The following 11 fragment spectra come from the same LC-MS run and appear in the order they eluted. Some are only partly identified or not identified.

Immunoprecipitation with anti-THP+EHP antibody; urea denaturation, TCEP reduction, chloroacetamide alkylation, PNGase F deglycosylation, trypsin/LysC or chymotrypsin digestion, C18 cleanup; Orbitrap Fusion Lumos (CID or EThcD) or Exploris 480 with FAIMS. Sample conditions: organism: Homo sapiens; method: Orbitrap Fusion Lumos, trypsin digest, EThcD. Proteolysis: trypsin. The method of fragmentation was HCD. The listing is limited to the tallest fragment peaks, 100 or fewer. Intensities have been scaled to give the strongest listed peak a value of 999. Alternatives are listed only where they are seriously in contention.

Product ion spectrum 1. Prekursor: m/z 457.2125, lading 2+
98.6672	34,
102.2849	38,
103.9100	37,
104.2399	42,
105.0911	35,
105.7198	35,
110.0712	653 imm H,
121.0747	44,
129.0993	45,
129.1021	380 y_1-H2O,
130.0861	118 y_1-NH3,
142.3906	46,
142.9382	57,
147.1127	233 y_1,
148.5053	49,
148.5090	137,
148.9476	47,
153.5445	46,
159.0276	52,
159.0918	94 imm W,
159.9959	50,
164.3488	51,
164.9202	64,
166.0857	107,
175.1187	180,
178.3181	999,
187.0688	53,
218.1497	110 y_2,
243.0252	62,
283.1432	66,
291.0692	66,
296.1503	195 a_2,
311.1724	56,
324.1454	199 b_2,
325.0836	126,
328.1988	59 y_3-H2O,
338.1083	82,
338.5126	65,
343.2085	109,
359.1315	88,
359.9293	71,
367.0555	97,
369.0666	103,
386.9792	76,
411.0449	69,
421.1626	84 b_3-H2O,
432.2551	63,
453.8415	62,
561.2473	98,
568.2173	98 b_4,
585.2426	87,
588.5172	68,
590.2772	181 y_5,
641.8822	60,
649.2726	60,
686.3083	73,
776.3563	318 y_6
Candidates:
1. HWDEQAK | 0.80
Measured neutral mass: 912.410 Da

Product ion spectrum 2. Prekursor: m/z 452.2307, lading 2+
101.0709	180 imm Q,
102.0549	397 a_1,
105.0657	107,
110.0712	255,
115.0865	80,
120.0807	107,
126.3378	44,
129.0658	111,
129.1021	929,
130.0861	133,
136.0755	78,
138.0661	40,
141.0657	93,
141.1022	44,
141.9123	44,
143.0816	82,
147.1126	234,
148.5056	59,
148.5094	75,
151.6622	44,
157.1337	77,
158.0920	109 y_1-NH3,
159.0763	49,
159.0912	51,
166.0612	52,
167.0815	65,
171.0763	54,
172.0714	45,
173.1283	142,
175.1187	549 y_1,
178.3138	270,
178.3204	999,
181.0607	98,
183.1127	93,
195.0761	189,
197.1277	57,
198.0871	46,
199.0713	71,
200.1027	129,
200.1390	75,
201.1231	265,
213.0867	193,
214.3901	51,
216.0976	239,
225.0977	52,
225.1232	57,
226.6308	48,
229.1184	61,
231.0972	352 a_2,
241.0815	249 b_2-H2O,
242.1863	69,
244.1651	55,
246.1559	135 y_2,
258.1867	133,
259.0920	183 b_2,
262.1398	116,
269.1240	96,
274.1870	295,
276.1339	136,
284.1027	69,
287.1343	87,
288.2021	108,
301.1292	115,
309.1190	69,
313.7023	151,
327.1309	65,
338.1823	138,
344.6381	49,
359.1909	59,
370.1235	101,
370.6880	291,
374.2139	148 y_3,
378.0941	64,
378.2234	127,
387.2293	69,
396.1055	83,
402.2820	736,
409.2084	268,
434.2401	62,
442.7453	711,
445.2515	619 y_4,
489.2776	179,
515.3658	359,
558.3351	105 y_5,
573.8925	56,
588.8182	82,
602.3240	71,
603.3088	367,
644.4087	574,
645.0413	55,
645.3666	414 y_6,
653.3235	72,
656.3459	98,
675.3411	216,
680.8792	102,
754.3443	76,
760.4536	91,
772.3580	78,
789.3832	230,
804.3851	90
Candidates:
1. EESLAQAR | 0.90
Calculated mass: 902.4458 Da
Precursor mass error: +1.2 ppm
Measured neutral mass: 902.447 Da

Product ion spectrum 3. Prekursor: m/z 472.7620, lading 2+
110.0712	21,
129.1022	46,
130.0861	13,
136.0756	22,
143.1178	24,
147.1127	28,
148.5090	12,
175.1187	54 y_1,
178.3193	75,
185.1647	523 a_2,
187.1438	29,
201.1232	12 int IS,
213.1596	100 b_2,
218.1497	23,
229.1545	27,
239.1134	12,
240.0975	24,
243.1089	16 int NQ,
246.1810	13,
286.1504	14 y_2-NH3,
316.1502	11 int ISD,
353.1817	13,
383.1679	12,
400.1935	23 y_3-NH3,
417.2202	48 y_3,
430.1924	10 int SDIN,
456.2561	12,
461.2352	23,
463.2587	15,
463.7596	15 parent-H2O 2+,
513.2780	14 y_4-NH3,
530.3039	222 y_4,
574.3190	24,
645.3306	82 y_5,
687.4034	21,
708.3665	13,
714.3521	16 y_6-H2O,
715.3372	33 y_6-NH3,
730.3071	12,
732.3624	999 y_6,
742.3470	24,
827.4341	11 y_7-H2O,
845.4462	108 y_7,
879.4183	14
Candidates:
1. VISDINQR | 0.98
Calculated mass: 943.5087 Da
Precursor mass error: +0.8 ppm
Measured neutral mass: 943.509 Da

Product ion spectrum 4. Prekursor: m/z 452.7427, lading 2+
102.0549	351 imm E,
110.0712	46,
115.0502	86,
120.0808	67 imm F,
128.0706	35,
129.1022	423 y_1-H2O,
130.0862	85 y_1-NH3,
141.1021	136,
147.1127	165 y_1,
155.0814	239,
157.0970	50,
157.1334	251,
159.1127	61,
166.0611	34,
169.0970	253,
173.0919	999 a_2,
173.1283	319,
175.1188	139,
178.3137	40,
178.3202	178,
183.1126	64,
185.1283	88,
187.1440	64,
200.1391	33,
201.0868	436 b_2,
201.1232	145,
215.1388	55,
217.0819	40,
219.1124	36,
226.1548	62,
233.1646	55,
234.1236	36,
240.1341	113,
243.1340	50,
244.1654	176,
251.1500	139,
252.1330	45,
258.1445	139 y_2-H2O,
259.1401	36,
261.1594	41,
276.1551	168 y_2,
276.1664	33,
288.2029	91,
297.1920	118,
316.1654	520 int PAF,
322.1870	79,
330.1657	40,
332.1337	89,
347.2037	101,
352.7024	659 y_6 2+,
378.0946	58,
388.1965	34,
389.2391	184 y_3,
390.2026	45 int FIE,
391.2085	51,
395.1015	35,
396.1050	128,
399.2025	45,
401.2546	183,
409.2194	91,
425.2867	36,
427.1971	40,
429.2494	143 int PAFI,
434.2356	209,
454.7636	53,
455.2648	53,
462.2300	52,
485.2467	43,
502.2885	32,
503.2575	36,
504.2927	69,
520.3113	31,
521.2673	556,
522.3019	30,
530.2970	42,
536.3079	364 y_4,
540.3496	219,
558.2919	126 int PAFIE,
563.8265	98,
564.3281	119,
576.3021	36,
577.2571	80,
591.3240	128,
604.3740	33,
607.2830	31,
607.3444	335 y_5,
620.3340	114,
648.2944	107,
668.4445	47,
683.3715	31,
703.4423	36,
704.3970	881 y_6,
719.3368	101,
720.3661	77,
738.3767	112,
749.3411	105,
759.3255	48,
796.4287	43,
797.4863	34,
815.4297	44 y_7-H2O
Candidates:
1. AEPAFIEK | 0.95
Calculated mass: 903.4702 Da
Precursor mass error: +0.7 ppm
Measured neutral mass: 903.471 Da
Probable co-eluting peptide: IHASISEVSSATR (3+, m/z 453.24): 175.1188 is y_1; 251.1500 is b_2; 276.1664 is y_2; 322.1870 is b_3; 347.2037 is y_3; 409.2194 is b_4; 434.2356 is y_4; 521.2673 is y_5; 522.3019 is b_5; 620.3340 is y_6; 738.3767 is b_7

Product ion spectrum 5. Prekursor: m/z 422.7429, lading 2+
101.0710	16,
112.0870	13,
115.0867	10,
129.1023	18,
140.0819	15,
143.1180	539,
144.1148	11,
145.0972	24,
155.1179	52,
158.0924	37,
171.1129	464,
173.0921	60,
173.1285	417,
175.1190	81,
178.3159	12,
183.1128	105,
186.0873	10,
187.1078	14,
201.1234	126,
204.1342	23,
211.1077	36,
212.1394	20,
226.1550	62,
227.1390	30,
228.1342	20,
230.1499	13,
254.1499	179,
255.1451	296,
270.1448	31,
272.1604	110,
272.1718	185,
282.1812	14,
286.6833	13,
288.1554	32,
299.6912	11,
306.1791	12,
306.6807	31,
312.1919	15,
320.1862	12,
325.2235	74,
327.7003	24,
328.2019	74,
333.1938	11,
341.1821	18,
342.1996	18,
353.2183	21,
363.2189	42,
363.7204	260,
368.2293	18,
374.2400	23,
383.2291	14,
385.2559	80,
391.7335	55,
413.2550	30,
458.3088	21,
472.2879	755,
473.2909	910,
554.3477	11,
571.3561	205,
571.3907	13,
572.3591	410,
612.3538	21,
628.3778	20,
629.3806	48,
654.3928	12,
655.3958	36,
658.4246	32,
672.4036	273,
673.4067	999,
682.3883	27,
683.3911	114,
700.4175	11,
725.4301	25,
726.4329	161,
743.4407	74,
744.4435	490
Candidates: unassigned
Measured neutral mass: 843.471 Da

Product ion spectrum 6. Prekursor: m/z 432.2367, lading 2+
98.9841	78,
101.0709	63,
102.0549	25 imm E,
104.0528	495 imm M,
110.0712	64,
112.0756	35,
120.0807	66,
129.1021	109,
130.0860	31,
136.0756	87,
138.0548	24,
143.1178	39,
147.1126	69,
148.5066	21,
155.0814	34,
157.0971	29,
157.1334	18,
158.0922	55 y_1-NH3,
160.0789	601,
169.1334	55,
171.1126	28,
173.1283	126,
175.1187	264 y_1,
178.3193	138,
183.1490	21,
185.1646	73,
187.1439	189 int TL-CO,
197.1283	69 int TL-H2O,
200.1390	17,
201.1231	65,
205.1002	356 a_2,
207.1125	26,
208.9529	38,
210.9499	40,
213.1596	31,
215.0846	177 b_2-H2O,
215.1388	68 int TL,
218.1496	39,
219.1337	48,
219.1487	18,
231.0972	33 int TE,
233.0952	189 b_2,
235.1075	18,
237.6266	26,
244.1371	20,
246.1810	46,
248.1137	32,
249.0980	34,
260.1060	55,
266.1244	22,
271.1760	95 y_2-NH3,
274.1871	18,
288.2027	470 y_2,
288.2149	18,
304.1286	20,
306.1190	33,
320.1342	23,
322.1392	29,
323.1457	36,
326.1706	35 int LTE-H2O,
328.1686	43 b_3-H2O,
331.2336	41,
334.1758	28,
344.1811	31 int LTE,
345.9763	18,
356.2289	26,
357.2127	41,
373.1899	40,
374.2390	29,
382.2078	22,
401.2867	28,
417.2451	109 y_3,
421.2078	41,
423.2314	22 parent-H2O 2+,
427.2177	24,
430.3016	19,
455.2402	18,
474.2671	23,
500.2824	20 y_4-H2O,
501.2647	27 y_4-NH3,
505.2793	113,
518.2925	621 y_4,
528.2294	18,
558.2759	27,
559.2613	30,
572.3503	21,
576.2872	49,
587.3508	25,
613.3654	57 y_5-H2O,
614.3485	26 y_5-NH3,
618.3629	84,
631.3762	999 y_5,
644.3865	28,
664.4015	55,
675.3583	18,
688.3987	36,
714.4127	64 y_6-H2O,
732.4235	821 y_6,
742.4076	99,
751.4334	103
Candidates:
1. MTLTELR | 0.95
Calculated mass: 862.4582 Da
Precursor mass error: +0.7 ppm
Measured neutral mass: 862.459 Da

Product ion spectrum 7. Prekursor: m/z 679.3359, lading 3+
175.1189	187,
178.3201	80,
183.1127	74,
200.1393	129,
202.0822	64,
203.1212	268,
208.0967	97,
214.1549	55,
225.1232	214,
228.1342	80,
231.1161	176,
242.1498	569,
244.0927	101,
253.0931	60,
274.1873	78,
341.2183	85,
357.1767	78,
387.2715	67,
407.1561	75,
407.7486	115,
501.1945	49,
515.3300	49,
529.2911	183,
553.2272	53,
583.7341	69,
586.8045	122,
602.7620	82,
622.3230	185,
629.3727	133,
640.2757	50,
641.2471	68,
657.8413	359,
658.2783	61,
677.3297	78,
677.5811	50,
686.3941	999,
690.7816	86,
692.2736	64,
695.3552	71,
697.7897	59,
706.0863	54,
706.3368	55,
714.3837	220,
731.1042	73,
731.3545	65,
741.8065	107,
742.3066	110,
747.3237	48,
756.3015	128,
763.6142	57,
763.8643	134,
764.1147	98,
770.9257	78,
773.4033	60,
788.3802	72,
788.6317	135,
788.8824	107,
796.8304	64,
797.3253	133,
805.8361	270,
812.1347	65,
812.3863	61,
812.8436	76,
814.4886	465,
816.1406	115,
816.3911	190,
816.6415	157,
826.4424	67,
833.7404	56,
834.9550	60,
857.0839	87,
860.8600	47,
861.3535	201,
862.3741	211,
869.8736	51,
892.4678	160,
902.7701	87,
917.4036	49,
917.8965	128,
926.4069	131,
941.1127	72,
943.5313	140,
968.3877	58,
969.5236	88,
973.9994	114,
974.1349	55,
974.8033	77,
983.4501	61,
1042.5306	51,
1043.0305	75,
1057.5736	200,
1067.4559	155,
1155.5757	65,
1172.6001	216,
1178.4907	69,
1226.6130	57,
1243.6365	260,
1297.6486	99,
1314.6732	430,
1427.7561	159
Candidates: unknown
Measured neutral mass: 2034.986 Da
Some peaks fit a peptide that may have been co-isolated: IQVMVDHANNGEHYDQLIAADNEKGNQIVR (5+, m/z 679.14): 175.1189 is y_1; 242.1498 is b_2; 274.1873 is y_2; 341.2183 is b_3; 387.2715 is y_3; 515.3300 is y_4; 629.3727 is y_5; 686.3941 is y_6; 814.4886 is y_7; 943.5313 is y_8; 1057.5736 is y_9; 1172.6001 is y_10; 1243.6365 is y_11; 1314.6732 is y_12; 1427.7561 is y_13

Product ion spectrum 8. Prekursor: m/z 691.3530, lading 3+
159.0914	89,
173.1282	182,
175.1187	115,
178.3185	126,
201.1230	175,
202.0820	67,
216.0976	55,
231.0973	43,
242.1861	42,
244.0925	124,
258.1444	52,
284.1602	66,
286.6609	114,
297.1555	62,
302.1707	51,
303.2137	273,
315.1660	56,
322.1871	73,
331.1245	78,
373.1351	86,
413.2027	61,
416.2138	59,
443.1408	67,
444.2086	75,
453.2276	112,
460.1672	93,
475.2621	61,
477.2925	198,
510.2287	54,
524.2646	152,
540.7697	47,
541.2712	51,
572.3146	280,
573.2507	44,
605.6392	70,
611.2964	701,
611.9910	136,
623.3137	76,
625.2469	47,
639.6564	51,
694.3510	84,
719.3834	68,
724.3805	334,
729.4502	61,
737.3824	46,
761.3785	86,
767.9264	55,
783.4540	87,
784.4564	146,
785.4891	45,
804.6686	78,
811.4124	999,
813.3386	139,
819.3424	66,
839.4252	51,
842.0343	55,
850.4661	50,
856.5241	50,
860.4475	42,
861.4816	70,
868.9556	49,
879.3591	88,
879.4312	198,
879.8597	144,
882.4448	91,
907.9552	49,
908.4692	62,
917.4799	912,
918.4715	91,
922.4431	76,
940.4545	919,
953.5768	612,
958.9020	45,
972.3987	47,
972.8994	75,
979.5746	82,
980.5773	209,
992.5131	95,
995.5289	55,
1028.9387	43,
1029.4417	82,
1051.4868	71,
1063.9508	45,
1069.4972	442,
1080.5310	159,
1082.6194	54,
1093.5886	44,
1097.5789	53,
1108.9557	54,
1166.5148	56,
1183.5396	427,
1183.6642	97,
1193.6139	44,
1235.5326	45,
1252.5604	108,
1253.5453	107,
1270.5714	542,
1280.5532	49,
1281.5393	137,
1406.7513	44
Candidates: unknown
Measured neutral mass: 2071.037 Da
Some peaks fit a peptide that may have been co-isolated: ISNEESISAMFR (2+, m/z 692.33): 175.1187 is y_1; 201.1230 is b_2; 315.1660 is b_3; 322.1871 is y_2; 444.2086 is b_4; 453.2276 is y_3; 524.2646 is y_4; 573.2507 is b_5; 611.2964 is y_5; 724.3805 is y_6; 811.4124 is y_7; 940.4545 is y_8; 1069.4972 is y_9; 1183.5396 is y_10; 1270.5714 is y_11

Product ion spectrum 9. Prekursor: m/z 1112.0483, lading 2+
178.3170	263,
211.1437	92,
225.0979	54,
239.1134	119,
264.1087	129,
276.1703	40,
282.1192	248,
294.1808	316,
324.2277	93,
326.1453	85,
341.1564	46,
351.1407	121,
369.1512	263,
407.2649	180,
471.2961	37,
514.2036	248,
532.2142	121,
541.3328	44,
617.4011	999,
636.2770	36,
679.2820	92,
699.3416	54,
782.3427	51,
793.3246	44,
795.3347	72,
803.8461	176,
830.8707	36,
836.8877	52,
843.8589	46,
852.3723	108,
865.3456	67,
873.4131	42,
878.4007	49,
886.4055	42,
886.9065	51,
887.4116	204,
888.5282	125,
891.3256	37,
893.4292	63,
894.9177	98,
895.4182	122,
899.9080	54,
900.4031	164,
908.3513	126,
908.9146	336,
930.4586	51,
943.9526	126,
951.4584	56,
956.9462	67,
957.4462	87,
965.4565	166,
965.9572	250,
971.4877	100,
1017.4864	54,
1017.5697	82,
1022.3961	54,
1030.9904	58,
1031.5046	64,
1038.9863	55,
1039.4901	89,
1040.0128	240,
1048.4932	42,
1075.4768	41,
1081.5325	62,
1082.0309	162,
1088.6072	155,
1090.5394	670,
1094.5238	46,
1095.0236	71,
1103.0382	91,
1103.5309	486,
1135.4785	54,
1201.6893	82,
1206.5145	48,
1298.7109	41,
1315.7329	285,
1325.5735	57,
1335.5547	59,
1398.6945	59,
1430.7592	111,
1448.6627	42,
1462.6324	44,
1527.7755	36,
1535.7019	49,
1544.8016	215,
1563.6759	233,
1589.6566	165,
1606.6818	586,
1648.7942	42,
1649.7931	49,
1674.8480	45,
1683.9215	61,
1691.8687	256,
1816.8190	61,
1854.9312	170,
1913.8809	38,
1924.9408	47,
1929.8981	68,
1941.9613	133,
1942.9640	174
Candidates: no reliable match
Measured neutral mass: 2222.082 Da

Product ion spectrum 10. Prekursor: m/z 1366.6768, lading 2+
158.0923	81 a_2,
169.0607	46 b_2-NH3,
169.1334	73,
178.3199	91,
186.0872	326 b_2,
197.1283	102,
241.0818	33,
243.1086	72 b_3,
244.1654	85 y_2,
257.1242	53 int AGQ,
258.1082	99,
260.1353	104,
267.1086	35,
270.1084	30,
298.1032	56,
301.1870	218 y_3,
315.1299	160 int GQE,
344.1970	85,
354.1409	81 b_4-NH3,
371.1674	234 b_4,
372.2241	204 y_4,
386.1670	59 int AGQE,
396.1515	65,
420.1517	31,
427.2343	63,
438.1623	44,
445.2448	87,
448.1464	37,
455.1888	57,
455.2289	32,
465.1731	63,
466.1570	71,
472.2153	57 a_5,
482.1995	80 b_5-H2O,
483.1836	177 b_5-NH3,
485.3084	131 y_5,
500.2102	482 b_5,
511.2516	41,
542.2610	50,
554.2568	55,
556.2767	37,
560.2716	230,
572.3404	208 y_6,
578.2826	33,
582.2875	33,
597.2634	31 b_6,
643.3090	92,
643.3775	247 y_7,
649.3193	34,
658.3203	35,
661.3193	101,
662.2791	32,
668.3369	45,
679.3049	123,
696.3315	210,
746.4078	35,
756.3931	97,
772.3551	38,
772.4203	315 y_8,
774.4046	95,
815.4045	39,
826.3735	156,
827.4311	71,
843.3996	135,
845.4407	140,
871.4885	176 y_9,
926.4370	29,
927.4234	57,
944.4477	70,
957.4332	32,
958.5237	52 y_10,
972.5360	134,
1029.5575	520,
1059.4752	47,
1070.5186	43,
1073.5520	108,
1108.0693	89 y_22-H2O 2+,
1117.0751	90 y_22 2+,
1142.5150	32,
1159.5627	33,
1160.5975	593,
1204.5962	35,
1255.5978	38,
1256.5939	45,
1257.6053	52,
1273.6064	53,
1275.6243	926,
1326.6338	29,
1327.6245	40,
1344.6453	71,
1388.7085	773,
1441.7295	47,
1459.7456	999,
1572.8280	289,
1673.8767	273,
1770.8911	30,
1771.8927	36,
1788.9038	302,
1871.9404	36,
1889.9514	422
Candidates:
1. NAGQEPIFTDTLALDMGSVEASLAGPK | 0.99
Calculated mass: 2731.3375 Da
Precursor mass error: +0.6 ppm
Measured neutral mass: 2731.339 Da

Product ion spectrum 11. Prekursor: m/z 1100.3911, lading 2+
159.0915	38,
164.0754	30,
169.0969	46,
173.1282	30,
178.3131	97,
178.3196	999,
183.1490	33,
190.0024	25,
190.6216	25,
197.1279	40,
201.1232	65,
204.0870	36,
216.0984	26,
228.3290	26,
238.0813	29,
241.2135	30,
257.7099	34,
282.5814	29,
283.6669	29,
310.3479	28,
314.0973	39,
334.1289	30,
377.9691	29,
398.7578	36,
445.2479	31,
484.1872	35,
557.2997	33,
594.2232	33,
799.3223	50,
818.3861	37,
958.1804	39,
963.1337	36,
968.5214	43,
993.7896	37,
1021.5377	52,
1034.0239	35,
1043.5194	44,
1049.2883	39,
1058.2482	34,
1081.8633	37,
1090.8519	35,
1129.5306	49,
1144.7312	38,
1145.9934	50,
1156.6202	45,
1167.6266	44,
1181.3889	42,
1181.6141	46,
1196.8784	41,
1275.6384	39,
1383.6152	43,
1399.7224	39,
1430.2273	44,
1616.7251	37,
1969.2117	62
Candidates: not identified
Measured neutral mass: 2198.768 Da